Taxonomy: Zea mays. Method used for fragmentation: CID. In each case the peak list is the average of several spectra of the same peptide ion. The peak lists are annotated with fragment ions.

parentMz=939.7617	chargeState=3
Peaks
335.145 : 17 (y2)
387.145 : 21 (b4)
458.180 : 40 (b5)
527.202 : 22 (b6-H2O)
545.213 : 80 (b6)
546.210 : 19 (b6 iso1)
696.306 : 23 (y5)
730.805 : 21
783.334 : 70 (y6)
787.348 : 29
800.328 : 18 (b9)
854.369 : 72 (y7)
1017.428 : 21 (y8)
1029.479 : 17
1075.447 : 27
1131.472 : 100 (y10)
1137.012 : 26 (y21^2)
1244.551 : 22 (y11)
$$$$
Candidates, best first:
1. DAAEASPGTALDMTELLGGYASDFVC(+57.02)R, strong
PTMs: carbamidomethylation on C26 | Monoisotopic mass: 2816.2633 Da | Stretches of unproven order: D1-E4, P7-T9, A10-L16, D23-V25, C26-R27